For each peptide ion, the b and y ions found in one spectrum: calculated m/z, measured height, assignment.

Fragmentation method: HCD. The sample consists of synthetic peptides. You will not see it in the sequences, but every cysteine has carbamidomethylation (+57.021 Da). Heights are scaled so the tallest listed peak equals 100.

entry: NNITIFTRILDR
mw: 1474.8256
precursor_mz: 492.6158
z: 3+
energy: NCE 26
ms2:
  175.119: 6  # y1
  229.093: 22  # b2
  342.177: 6  # b3
  387.235: 3  # y6²⁺
  460.769: 22  # y7²⁺
  517.311: 33  # y8²⁺
  567.835: 100  # y9²⁺
  624.377: 55  # y10²⁺
  681.399: 11  # y11²⁺

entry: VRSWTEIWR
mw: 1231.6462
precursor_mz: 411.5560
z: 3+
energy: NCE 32
ms2:
  175.119: 57  # y1
  237.645: 5  # y3²⁺
  256.177: 15  # b2
  265.148: 3  # b4²⁺
  315.672: 1  # b5²⁺
  343.209: 15  # b3
  361.198: 90  # y2
  380.193: 2  # b6²⁺
  474.282: 100  # y3
  529.288: 28  # b4
  567.296: 4  # y8²⁺
  603.325: 66  # y4
  630.336: 22  # b5
  704.373: 12  # y5
  759.378: 31  # b6

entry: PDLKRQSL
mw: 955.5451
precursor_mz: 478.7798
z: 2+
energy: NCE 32
ms2:
  132.102: 24  # y1
  213.087: 2  # b2
  219.134: 48  # y2
  305.687: 2  # b5²⁺
  326.171: 2  # b3
  347.193: 6  # y3
  369.716: 41  # b6²⁺
  413.233: 39  # b7²⁺
  454.266: 5  # b4
  610.367: 100  # b5
  738.426: 31  # b6
  825.458: 2  # b7

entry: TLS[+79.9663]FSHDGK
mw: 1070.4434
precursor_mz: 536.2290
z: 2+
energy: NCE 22
ms2:
  147.113: 5  # y1
  204.134: 48  # y2
  215.139: 64  # b2
  319.161: 15  # y3
  382.137: 13  # b3
  429.163: 64  # y7²⁺
  456.220: 9  # y4
  485.705: 15  # y8²⁺
  543.252: 25  # y5
  690.321: 27  # y6
  753.297: 5  # b6
  857.319: 100  # y7
  868.324: 28  # b7
  925.345: 3  # b8
  970.403: 2  # y8

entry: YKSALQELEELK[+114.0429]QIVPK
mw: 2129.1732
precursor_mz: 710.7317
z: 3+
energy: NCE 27
ms2:
  147.113: 8  # y1
  244.166: 100  # y2
  292.166: 20  # b2
  343.234: 22  # y3
  379.198: 3  # b3
  410.714: 3  # b7²⁺
  413.761: 3  # y6²⁺
  450.235: 3  # b4
  456.318: 5  # y4
  470.303: 7  # y7²⁺
  531.777: 3  # b9²⁺
  534.824: 2  # y8²⁺
  563.319: 6  # b5
  584.377: 12  # y5
  596.298: 4  # b10²⁺
  599.346: 3  # y9²⁺
  655.888: 4  # y10²⁺
  691.377: 8  # b6
  720.409: 3  # y11²⁺
  773.909: 6  # b12²⁺
  784.438: 3  # y12²⁺
  820.420: 14  # b7
  826.515: 22  # y6
  837.938: 12  # b13²⁺
  840.980: 5  # y13²⁺
  876.499: 4  # y14²⁺
  894.481: 22  # b14²⁺
  920.015: 38  # y15²⁺
  933.504: 9  # b8
  939.599: 9  # y7
  944.015: 49  # b15²⁺
  984.062: 3  # y16²⁺
  992.541: 2  # b16²⁺
  1062.547: 8  # b9
  1068.641: 10  # y8
  1191.589: 9  # b10
  1197.684: 10  # y9
  1304.673: 8  # b11
  1310.768: 3  # y10
  1439.810: 3  # y11
  1546.811: 2  # b12

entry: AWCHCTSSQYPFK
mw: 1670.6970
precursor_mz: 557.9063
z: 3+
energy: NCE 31
ms2:
  147.113: 21  # y1
  258.124: 36  # b2
  294.181: 15  # y2
  391.234: 100  # y3
  408.649: 3  # b6²⁺
  418.154: 2  # b3
  452.165: 3  # b7²⁺
  554.297: 38  # y4
  555.213: 4  # b4
  559.711: 2  # b9²⁺
  627.782: 33  # y10²⁺
  682.356: 13  # y5
  707.798: 98  # y11²⁺
  715.244: 5  # b5
  769.388: 44  # y6
  800.837: 30  # y12²⁺
  816.292: 5  # b6
  856.420: 35  # y7
  903.324: 3  # b7
  957.468: 18  # y8
  990.356: 3  # b8
  1117.498: 37  # y9
  1254.557: 6  # y10
  1281.478: 3  # b10